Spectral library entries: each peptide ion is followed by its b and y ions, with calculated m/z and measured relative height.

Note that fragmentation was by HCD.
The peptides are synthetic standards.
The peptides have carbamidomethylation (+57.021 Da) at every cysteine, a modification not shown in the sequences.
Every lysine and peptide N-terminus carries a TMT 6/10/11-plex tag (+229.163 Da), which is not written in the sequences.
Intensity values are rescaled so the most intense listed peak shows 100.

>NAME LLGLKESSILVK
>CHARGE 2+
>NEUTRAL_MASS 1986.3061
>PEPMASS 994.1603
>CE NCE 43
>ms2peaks
• 343.254 [100] b1
• 376.276 [97] y1
• 456.338 [42] b2
• 475.344 [36] y2
• 513.360 [64] b3
• 556.876 [5] b6 2+
• 588.428 [28] y3
• 600.392 [9] b7 2+
• 626.444 [29] b4
• 643.908 [31] b8 2+
• 681.442 [4] y8 2+
• 700.450 [13] b9 2+
• 701.512 [9] y4
• 756.992 [6] b10 2+
• 766.495 [2] y10 2+
• 788.544 [8] y5
• 823.037 [3] y11 2+
• 875.576 [10] y6
• 983.702 [18] b5
• 1004.619 [7] y7
• 1112.744 [16] b6
• 1199.776 [10] b7
• 1286.808 [13] b8
• 1399.892 [8] b9
• 1512.977 [5] b10
$$$$

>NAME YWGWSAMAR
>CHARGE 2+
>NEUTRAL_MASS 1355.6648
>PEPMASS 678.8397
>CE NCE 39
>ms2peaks
• 175.119 [100] y1
• 246.156 [8] y2
• 393.234 [48] b1
• 448.234 [8] y4
• 535.266 [9] y5
• 579.313 [17] b2
• 636.334 [29] b3
• 721.345 [6] y6
• 778.366 [26] y7
• 822.414 [14] b4
• 909.446 [19] b5
• 964.446 [28] y8
• 980.483 [23] b6
• 1111.523 [12] b7
• 1182.560 [12] b8
$$$$

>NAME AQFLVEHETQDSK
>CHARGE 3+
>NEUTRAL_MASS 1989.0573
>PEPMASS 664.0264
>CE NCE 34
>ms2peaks
• 301.207 [6] b1
• 353.700 [1] y4 2+
• 376.276 [18] y1
• 404.224 [1] y5 2+
• 429.266 [12] b2
• 463.308 [76] y2
• 527.798 [86] b7 2+
• 537.275 [45] y7 2+
• 576.334 [36] b3
• 578.335 [74] y3
• 592.319 [100] b8 2+
• 601.796 [9] y8 2+
• 642.843 [38] b9 2+
• 689.418 [54] b4
• 706.393 [47] y4
• 706.872 [14] b10 2+
• 707.872 [3] y10 2+
• 764.386 [20] b11 2+
• 781.407 [1] y11 2+
• 788.487 [50] b5
• 807.441 [96] y5
• 807.902 [4] b12 2+
• 917.529 [98] b6
• 936.484 [41] y6
• 1054.588 [5] b7
• 1073.542 [8] y7
• 1183.631 [2] b8
• 1202.585 [5] y8
• 1301.653 [1] y9
$$$$

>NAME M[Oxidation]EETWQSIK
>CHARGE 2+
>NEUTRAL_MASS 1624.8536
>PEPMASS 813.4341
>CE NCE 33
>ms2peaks
• 376.276 [100] y1
• 377.206 [17] b1
• 489.360 [27] y2
• 506.248 [14] b2
• 576.392 [56] y3
• 635.291 [17] b3
• 704.450 [35] y4
• 736.339 [13] b4
• 890.530 [27] y5
• 922.418 [7] b5
• 991.577 [29] y6
• 1050.476 [6] b6
• 1120.620 [14] y7
• 1137.508 [6] b7
• 1249.663 [11] y8
$$$$

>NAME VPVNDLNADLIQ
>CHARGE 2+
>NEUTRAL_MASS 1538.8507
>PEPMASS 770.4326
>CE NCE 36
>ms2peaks
• 147.076 [54] y1
• 260.160 [31] y2
• 329.239 [64] b1
• 426.291 [3] b2
• 525.360 [38] b3
• 639.403 [20] b4
• 754.430 [100] b5
• 867.514 [32] b6
• 981.557 [10] b7
• 1052.594 [4] b8
• 1167.621 [51] b9
• 1280.705 [11] b10
• 1393.789 [1] b11
$$$$

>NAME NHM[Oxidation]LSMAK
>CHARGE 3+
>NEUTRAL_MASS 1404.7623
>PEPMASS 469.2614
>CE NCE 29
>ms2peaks
• 241.140 [23] b2 2+
• 289.680 [2] y3 2+
• 314.657 [100] b3 2+
• 344.213 [5] b1
• 371.199 [31] b4 2+
• 376.276 [27] y1
• 414.715 [36] b5 2+
• 447.313 [58] y2
• 463.256 [12] y6 2+
• 480.236 [5] b6 2+
• 481.272 [37] b2
• 515.754 [1] b7 2+
• 578.353 [50] y3
• 628.307 [4] b3
• 665.385 [64] y4
• 741.392 [2] b4
• 778.469 [18] y5
• 828.424 [2] b5
$$$$

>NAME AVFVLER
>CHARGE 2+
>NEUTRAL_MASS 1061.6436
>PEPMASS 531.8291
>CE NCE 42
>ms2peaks
• 175.119 [100] y1
• 301.207 [40] b1
• 304.162 [7] y2
• 400.276 [51] b2
• 417.246 [8] y3
• 516.314 [5] y4
• 547.344 [84] b3
• 646.413 [46] b4
• 663.382 [8] y5
• 759.497 [10] b5
• 762.451 [7] y6
$$$$

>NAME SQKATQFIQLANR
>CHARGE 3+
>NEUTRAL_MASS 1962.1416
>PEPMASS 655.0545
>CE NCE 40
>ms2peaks
• 175.119 [73] y1
• 289.162 [11] y2
• 317.202 [25] b1
• 360.199 [20] y3
• 401.763 [28] b3 2+
• 437.282 [24] b4 2+
• 445.261 [17] b2
• 473.283 [21] y4
• 487.805 [30] b5 2+
• 551.835 [100] b6 2+
• 601.342 [24] y5
• 625.369 [84] b7 2+
• 681.911 [28] b8 2+
• 714.426 [18] y6
• 745.940 [26] b9 2+
• 759.951 [5] y11 2+
• 802.482 [4] b10 2+
• 823.981 [4] y12 2+
• 838.001 [1] b11 2+
• 861.494 [16] y7
• 895.022 [12] b12 2+
• 974.604 [2] b5
• 989.553 [9] y8
• 1090.600 [10] y9
• 1102.662 [2] b6
• 1161.637 [9] y10
• 1249.730 [1] b7
$$$$